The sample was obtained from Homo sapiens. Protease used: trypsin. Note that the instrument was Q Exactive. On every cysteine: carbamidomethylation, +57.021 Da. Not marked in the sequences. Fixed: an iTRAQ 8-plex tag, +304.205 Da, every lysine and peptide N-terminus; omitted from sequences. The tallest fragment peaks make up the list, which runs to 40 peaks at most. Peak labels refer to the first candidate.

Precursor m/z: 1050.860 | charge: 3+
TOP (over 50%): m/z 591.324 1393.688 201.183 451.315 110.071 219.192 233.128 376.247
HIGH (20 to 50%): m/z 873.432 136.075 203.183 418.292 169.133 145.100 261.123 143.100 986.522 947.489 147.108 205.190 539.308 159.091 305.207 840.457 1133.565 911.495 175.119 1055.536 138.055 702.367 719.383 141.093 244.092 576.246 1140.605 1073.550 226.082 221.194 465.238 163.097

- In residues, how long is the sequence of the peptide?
  Length: 24 residues.

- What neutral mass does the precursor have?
  3149.558 Da, the result of (m/z minus 1.00728) times 3.

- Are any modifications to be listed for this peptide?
  Nope.

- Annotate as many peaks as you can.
  175.119 y1, 591.324 y5, 719.383 y6, 947.489 y8, 1133.565 y9, 1393.688 y11, 376.247 b1, 539.308 b2, 702.367 b3, 873.432 b5, 986.522 b6, 1073.550 b7, 465.238 y8-H2O++, 1055.536 b7-H2O, 233.128 int PY-CO, 261.123 int PY, 576.246 int PYWE, 136.075 imm Y, 159.091 imm W

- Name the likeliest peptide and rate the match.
  AYYNGISLFNNPVPYWEVQPATFR
Conf.: highly likely, 90%
Competing matches: none in contention

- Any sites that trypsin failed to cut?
  It has none.

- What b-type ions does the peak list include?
  b1, b2, b3, b5, b6 and b7.